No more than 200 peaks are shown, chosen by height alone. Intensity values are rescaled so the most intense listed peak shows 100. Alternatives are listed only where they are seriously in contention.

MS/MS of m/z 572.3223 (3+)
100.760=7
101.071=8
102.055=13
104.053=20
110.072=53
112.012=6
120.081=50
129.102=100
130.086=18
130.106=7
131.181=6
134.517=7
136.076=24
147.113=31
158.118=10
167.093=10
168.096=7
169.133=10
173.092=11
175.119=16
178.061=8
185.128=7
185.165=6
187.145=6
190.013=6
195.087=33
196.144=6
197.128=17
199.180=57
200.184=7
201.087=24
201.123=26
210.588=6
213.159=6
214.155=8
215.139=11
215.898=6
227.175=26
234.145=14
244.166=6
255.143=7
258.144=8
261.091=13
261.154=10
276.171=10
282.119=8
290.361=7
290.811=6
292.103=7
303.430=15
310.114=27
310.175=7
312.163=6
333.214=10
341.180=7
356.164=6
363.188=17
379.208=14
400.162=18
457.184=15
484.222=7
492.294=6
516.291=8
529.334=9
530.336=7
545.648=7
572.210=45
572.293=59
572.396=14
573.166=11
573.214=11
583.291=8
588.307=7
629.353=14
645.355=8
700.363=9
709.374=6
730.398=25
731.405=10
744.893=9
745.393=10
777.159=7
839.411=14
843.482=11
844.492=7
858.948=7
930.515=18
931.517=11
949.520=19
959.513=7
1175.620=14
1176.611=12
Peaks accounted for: 102.055: imm. E, 110.072: imm. H, 120.081: imm. F, 175.119: y1, 199.180: a2, 200.184: a2 M+1, 227.175: b2, 258.144: internal-LGS, 379.208: y3, 492.294: y4, 588.307: y11^2+, 629.353: y5, 700.363: y13-18^2+, 709.374: y13^2+, 730.398: y6, 731.405: y6 M+1, 744.893: y14^2+, 745.393: y14^2+ M+1, 843.482: y7, 844.492: y7 M+1, 930.515: y8, 931.517: y8 M+1, 1175.620: y11
Sequences that fit: {"LIAELGSTSITHLGFR": "firm, 99%"}
PTMs: none
Chemical formula: C77H127N21O23
Monoisotopic mass: 1713.9414 Da
Precursor error: +2.2 ppm
Bond coverage: 10 of 15
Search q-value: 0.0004
Neutral mass: 1713.945 Da

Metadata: The enzyme used for digestion was trypsin. Measured on Q Exactive HF-X.